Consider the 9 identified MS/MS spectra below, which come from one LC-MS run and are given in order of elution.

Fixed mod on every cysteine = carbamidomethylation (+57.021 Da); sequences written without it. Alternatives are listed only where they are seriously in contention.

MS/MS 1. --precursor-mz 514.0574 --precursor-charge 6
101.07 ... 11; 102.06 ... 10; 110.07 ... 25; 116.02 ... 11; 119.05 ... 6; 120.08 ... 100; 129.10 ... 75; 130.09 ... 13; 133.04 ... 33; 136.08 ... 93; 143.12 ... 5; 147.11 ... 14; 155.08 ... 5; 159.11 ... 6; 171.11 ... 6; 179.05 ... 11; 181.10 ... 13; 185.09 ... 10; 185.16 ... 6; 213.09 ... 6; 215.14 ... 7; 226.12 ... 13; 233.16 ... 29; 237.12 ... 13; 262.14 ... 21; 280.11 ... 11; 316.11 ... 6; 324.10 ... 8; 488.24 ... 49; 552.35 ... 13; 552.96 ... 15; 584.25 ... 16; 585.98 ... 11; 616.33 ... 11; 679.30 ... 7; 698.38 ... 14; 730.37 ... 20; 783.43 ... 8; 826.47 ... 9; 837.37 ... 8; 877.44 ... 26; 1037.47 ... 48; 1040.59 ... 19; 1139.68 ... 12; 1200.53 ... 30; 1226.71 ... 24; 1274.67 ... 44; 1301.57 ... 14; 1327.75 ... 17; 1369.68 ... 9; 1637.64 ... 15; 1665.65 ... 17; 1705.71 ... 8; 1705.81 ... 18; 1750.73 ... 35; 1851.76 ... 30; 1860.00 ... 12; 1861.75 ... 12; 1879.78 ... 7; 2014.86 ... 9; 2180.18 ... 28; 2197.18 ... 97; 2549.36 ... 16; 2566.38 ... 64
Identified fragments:
y1 +K	147.11
y2 +D	262.14
y4 +PE	488.24
y5 +K	616.33
y6 +N	730.37
y7 +F	877.44
y8 +C	1037.47
y9 +Y	1200.53
b7	837.37
b13	1665.65
b15 +LT	1879.78
y1-H2O	129.10
y1-NH3	130.09
b15-H2O	1861.75
a13	1637.64
E immonium	102.06
H immonium	110.07
F immonium	120.08
C(cam) immonium	133.04
Y immonium	136.08
Putative IDs:
1) GSHFDRHYCGKCCLTYCFNKPEDK, probable, 90%
Theoretical neutral mass: 3078.2993 Da; Order taken from the database: G1-H7, Y8-C13, L14-T15, P21-E22

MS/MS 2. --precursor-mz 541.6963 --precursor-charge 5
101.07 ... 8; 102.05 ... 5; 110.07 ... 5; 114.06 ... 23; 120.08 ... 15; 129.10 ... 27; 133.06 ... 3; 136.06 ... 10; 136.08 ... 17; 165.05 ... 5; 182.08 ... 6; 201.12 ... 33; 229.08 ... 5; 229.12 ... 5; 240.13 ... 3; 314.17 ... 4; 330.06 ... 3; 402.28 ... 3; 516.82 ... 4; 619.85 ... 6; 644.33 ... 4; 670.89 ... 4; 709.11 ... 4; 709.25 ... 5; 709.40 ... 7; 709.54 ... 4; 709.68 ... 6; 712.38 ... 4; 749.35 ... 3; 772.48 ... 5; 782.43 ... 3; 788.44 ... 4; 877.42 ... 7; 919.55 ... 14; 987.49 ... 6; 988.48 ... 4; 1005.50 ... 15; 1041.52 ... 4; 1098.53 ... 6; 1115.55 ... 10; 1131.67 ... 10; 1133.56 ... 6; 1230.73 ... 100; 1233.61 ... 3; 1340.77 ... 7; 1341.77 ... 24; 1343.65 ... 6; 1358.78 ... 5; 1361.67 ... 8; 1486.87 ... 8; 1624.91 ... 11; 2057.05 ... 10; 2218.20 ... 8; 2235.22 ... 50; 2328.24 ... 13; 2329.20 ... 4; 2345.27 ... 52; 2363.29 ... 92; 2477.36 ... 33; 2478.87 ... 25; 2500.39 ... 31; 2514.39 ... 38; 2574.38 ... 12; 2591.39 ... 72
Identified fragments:
y3 +KRV	402.28
y6 +QNK	772.48
y7 +F	919.55
y8 2+ +I	516.82
y10 +PT	1230.73
y11 +Q	1358.78
y12 +K	1486.87
y18	2235.22
y19 +Q	2363.29
y19 3+	788.44
y21 +DI	2591.39
b1 +[Acetyl]-A	114.06
b2 +D	229.08
y11-H2O	1340.77
y11-NH3	1341.77
y11-H2O 2+	670.89
y18-NH3	2218.20
y19-H2O	2345.27
y21-NH3	2574.38
a3	314.17
internal-DI-CO	201.12
internal-DI	229.12
E immonium	102.05
F immonium	120.08
Y immonium	136.08
Putative IDs:
1) [Acetyl]-ADIQTERAYQKQPTIFQNKKRV, secure, 99%
Theoretical neutral mass: 2703.4456 Da; Order taken from the database: T5-Q10, P13-T14, Q17-K19, K20-V22

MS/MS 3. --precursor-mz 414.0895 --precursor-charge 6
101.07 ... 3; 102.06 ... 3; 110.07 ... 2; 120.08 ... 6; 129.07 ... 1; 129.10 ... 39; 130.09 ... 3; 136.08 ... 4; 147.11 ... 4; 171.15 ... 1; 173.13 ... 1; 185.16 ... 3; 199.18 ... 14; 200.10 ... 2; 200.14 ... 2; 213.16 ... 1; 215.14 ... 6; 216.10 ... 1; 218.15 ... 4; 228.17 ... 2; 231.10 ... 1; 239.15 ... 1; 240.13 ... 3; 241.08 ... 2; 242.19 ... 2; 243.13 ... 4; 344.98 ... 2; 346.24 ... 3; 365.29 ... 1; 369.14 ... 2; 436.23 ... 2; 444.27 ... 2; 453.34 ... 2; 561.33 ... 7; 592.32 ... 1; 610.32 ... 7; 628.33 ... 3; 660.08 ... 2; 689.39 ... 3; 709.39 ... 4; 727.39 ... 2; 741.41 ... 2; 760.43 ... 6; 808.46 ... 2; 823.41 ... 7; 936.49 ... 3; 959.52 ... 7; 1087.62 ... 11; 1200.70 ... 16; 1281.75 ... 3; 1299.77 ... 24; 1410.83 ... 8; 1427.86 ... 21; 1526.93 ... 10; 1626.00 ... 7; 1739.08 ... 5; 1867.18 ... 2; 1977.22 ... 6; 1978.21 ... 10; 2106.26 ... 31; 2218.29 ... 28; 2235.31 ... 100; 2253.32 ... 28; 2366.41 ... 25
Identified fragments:
y1 +K	147.11
y2 +A	218.15
y3 +K	346.24
y5 +SQ	561.33
y6 +Q	689.39
y7 +A	760.43
y9 +AQ	959.52
y10 +K	1087.62
y11 +L	1200.70
y12 +V	1299.77
y13 +K	1427.86
y14 +V	1526.93
y15 +V	1626.00
y16 +I	1739.08
y17 +K	1867.18
y20 +EEQ	2253.32
y21 +I	2366.41
b6	741.41
y1-H2O	129.10
y1-NH3	130.09
y2-H2O	200.14
y8-NH3 2+	436.23
y12-H2O	1281.75
y13-NH3	1410.83
y18-H2O	1977.22
y18-NH3	1978.21
y19-H2O	2106.26
y20-H2O	2235.31
a2	199.18
internal-IV-CO	185.16
internal-AQ	200.10
internal-IV	213.16
internal-IE-CO	215.14
internal-QS	216.10
internal-VK	228.17
internal-KI	242.19
internal-IE	243.13
E immonium	102.06
Putative IDs:
1) LIEEQKIVVKVLKAQAQSQKAK, secure, 99%
Theoretical neutral mass: 2478.4897 Da; Order taken from the database: E3-Q5, A14-Q15, S18-Q19

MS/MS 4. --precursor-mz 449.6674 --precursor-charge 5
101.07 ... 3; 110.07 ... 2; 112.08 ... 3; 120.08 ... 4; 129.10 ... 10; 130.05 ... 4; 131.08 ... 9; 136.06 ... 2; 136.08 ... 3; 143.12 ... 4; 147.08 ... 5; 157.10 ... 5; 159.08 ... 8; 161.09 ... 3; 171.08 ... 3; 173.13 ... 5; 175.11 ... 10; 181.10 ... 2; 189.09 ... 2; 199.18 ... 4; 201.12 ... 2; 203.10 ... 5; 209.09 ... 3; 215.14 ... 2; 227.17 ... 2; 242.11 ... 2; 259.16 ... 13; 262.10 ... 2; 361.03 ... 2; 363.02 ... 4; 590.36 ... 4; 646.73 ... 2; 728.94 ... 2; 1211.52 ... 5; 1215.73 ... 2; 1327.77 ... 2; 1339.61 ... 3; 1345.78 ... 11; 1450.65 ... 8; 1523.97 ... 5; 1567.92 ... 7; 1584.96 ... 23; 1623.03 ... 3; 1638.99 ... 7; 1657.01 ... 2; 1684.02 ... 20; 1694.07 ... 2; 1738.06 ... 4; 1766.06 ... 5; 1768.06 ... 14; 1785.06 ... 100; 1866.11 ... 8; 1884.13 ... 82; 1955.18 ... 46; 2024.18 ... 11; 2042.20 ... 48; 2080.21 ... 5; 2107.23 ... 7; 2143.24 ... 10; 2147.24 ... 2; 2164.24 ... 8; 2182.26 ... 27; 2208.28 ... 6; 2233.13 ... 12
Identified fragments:
y1 +Q	147.08
y2 +D	262.10
y12 2+	728.94
y13 +K	1584.96
y14 +V	1684.02
y15 +T	1785.06
y16 +V	1884.13
y17 +A	1955.18
y18 +S	2042.20
y19 +T	2143.24
b2 +TT	203.10
y1-NH3	130.05
y13-NH3	1567.92
y15-NH3	1768.06
y16-H2O	1866.11
y18-H2O	2024.18
b19-H2O	2080.21
a2	175.11
internal-SA-CO	131.08
internal-SA	159.08
internal-TS-CO	161.09
internal-TS-H2O	171.08
internal-VT-CO	173.13
internal-TS	189.09
internal-VT	201.12
Q immonium	101.07
Putative IDs:
1) TTSAVTVKSAIRRLKELKDQ, secure, 99%
Theoretical neutral mass: 2243.2961 Da; Order taken from the database: S9-K18

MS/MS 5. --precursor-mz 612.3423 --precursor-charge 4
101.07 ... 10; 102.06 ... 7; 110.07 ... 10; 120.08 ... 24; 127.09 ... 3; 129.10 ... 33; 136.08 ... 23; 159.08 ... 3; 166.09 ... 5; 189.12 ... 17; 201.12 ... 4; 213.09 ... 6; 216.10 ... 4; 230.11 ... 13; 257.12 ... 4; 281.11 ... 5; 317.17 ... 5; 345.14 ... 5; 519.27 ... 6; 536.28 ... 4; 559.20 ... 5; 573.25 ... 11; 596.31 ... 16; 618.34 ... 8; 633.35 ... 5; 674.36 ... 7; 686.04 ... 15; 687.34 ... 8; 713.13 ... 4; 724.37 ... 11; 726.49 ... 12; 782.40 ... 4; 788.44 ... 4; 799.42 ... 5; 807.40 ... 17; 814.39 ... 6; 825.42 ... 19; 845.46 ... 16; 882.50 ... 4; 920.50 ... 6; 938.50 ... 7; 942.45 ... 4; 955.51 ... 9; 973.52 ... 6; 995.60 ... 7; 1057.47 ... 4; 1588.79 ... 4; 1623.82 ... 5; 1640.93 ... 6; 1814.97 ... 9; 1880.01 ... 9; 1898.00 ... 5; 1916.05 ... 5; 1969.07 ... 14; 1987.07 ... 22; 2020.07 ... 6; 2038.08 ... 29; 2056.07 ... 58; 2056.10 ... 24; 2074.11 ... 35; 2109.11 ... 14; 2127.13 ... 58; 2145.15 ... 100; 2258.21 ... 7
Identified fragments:
y2 +VA	189.12
y15	1623.82
b6	726.49
b13	1640.93
b15 +SS	1814.97
b16 +T	1916.05
b17 +A	1987.07
b18 +S	2074.11
b19 +A	2145.15
b20 +L	2258.21
b16-H2O	1898.00
b17-H2O	1969.07
b18-H2O	2056.10
b19-H2O	2127.13
internal-AS	159.08
internal-ASA	230.11
E immonium	102.06
Y immonium	136.08
Putative IDs:
1) KTKRVLPPNWKYESSTASALVA, probable, 90%
Theoretical neutral mass: 2445.3380 Da; Order taken from the database: K1-L6, P8-E13, V21-A22

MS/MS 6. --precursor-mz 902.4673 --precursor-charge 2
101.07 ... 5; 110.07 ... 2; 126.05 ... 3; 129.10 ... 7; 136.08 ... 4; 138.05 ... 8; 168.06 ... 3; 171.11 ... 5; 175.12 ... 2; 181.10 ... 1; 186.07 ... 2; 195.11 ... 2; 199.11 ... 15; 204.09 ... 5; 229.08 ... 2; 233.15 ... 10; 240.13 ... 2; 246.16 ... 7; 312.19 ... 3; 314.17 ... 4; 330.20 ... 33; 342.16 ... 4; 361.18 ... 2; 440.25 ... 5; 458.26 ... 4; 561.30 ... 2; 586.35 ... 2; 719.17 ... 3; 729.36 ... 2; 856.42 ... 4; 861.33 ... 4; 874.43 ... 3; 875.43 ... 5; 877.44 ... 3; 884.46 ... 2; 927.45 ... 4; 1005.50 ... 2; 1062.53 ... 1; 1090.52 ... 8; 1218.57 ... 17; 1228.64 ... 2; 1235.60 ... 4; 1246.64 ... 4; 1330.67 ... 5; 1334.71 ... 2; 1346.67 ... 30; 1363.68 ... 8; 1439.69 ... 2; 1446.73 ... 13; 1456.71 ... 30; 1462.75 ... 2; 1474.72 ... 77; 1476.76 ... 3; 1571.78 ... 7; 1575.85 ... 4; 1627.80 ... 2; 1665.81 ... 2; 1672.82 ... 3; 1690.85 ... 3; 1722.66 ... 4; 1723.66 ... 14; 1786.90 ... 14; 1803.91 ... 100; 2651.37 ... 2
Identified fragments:
y2 +TI	233.15
y3 +P	330.20
y4 +Q	458.26
y5 +K	586.35
y11	1334.71
y12 +Q	1462.75
y13 +I	1575.85
b2 +[Acetyl]-AD	229.08
b3 +I	342.16
b7	856.42
b8 +A	927.45
b9 +Y	1090.52
b10 +Q	1218.57
b11 +K	1346.67
b12 +Q	1474.72
b13 +P	1571.78
b14 +T	1672.82
y3-H2O	312.19
y4-H2O	440.25
b12-H2O	1456.71
b12-NH3 2+	729.36
a3	314.17
a12	1446.73
precursor	1803.91
internal-PT-CO	171.11
internal-PT-H2O	181.10
internal-PT	199.11
Q immonium	101.07
Y immonium	136.08
Putative IDs:
1) [Acetyl]-ADIQTERAYQKQPTI, secure, 99%
Theoretical neutral mass: 1802.9163 Da; Order taken from the database: A1-D2, T5-R7

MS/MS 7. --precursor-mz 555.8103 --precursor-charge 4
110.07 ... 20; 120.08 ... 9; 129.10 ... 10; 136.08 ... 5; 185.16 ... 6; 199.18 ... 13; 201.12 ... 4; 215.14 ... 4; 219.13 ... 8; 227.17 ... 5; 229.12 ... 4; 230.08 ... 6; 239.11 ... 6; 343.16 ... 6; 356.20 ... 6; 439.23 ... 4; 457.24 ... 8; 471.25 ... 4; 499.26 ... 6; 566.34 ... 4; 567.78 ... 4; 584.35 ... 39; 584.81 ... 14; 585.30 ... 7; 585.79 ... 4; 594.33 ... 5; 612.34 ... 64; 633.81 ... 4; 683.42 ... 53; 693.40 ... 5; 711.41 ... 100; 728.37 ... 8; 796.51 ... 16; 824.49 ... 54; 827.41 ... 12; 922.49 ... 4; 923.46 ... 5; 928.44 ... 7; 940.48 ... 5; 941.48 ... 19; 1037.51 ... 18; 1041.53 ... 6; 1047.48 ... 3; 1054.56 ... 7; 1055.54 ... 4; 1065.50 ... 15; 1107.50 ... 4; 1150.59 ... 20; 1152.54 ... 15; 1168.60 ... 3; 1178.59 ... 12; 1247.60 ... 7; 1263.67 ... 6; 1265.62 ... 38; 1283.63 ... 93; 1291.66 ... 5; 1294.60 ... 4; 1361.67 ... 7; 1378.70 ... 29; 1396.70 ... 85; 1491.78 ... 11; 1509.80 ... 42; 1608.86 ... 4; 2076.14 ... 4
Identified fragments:
y2 +SL	219.13
y4 +TH	457.24
y6 +RD	728.37
y8 +NV	941.48
y9 +L	1054.56
y10 +N	1168.60
y10 2+	584.81
y11 +D	1283.63
y13 +LL	1509.80
y14 +V	1608.86
y18	2076.14
b5	499.26
b6 +L	612.34
b7 +V	711.41
b8 +L	824.49
y2-H2O	201.12
y4-H2O	439.23
y10-H2O	1150.59
y11-H2O	1265.62
y12-H2O	1378.70
y13-H2O	1491.78
b6-H2O	594.33
b7-H2O	693.40
a6	584.35
a7	683.42
internal-LL-CO	199.18
internal-TL	215.14
internal-LL	227.17
internal-LD	229.12
internal-DN	230.08
internal-TH	239.11
internal-LDN	343.16
H immonium	110.07
Putative IDs:
1) SGPRTLVLLDNLNVRDTHSL, secure, 99%
Theoretical neutral mass: 2219.2022 Da; Order taken from the database: S1-G2, P3-T5, N13-V14, R15-D16, T17-H18, S19-L20

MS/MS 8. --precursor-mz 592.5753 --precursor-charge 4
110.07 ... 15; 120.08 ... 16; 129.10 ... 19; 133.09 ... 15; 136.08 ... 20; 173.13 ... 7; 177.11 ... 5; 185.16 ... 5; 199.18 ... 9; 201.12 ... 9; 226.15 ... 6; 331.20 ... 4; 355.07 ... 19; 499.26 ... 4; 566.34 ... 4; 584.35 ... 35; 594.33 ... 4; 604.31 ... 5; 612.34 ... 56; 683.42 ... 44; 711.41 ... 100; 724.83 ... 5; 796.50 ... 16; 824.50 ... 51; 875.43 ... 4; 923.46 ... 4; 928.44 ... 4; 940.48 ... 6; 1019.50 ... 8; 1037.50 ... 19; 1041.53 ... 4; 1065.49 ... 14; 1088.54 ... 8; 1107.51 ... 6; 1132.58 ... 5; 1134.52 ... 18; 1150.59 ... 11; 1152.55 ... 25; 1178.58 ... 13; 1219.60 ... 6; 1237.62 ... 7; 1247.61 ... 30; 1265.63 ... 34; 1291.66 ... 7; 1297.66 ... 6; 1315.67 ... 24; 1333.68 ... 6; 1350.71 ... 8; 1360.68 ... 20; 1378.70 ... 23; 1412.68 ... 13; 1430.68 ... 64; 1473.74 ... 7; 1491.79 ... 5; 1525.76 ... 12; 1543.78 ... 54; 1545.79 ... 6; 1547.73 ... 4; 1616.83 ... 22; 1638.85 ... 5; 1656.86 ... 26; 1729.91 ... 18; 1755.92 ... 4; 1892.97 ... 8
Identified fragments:
y5	604.31
y7 +RD	875.43
y9 +NV	1088.54
y11 +NL	1315.67
y13 +LD	1543.78
y14 +L	1656.86
y15 +V	1755.92
b5	499.26
b6 +L	612.34
b7 +V	711.41
b8 +L	824.50
y11-H2O	1297.66
y12-H2O	1412.68
y13-H2O	1525.76
y14-H2O	1638.85
b6-H2O	594.33
a6	584.35
a7	683.42
a8	796.50
internal-SL-CO	173.13
internal-SL	201.12
H immonium	110.07
F immonium	120.08
Putative IDs:
1) SGPRTLVLLDNLNVRDTHSLF, probable, 90%
Theoretical neutral mass: 2366.2706 Da; Order taken from the database: S1-T5, L9-D10, N11-L12, N13-V14, R15-D16, T17-F21

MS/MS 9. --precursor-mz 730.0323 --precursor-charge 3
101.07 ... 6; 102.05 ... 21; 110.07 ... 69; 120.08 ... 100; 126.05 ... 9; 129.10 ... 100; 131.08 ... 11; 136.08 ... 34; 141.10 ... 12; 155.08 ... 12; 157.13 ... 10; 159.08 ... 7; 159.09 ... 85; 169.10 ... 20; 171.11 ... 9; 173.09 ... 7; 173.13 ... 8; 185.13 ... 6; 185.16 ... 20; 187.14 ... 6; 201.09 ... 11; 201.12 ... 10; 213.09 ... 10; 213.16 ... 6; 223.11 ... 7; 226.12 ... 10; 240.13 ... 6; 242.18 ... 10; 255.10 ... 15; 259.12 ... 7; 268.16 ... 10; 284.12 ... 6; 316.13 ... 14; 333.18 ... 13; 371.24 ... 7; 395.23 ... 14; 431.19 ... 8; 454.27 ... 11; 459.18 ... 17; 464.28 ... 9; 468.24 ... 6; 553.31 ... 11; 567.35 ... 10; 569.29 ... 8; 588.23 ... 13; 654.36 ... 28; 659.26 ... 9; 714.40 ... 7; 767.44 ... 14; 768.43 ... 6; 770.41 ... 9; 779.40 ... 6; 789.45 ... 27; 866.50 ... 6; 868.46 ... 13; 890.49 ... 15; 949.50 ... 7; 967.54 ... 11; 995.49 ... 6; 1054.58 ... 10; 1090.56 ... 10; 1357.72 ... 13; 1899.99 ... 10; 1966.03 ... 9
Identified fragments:
y2 +FG	223.11
y4 +KL	464.28
y7 +PDI	789.45
y7 2+	395.23
y8 +T	890.49
y10 +AE	1090.56
y13 +PAV	1357.72
b3 +[Acetyl]-TEW	459.18
b4 +E	588.23
b5 +A	659.26
b2-H2O	255.10
a3	431.19
internal-PAV	268.16
internal-PDIK	454.27
internal-PAVAE	468.24
internal-PAVAET	569.29
E immonium	102.05
F immonium	120.08
W immonium	159.09
Putative IDs:
1) [Acetyl]-TEWEAATPAVAETPDIKLFG, probable, 90%
Theoretical neutral mass: 2187.0736 Da; Order taken from the database: T1-W3, A6-T7, P8-V10, A11-E12, P14-I16, K17-L18, F19-G20

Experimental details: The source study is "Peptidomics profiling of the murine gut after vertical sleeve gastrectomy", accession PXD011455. The origin of the sample is Mus musculus. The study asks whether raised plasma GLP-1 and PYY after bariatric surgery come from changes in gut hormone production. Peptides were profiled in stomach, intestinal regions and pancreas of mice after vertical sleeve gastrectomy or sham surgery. Sample details: extract: 80% acetonitrile supernatant, HLB solid phase extraction, reduced and alkylated peptides. Was there a digestion step? No, the peptides were measured without protease treatment. MS/MS acquired on Q Exactive.